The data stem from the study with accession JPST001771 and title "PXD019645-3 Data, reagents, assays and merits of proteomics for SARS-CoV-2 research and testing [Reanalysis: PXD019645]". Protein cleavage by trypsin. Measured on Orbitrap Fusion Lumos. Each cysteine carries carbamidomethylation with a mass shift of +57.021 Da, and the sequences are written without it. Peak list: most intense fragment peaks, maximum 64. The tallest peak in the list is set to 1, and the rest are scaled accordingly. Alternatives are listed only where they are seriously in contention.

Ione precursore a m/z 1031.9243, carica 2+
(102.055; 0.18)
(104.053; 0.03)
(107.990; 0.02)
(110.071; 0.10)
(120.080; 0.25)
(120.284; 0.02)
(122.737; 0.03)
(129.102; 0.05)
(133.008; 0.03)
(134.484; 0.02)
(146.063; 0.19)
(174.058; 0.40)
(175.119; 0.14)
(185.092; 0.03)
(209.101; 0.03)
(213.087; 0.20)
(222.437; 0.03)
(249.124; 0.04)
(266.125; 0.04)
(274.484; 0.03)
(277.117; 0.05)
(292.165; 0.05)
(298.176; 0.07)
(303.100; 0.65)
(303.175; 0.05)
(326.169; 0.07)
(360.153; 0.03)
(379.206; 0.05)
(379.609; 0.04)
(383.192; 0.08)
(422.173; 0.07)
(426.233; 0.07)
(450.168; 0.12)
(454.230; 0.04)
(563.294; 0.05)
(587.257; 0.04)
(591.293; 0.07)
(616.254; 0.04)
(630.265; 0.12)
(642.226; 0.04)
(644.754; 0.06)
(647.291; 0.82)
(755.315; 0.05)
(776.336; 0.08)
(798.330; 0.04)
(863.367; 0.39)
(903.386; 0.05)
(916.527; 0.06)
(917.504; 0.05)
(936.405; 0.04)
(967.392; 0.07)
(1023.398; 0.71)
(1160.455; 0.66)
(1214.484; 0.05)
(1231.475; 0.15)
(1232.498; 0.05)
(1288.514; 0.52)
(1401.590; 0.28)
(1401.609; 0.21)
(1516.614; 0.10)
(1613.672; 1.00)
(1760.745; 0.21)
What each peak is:
Imm-E 102.055
Imm-M 104.053
Imm-H 110.071
Imm-F 120.080
a1 146.063
b1 174.058
y1 175.119
PS internal 185.092
AH internal 209.101
PD internal 213.087
EF-CO internal 249.124
GAH internal 266.125
EF internal 277.117
b2 303.100
y2 303.175
PDL internal 326.169
FPD internal 360.153
LGAH internal 379.206
PDLG internal 383.192
a3 422.173
b3 450.168
PDLGA internal 454.230
y10²⁺ 616.254
y5-NH3 630.265
y11²⁺ 644.754
y5 647.291
y6 776.336
y14-H2O²⁺ 798.330
y7 863.367
b8 903.386
y8 1023.398
y9 1160.455
y11 1288.514
y12 1401.609
y13 1516.614
y14 1613.672
y15 1760.745
Candidate sequences:
#1 [Acetyl]-MEFPDLGAHCSEPSCQR [almost certain]
Modified residues: acetylation on the N-terminus
Elemental formula: C84H127N25O30S3
Calculated monoisotopic mass: 2061.8343 Da
Mass error: -0.1 ppm
Share of listed intensity explained: 84%
Cleavages seen: 14 of 16
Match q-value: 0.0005
Observed mass: 2061.834 Da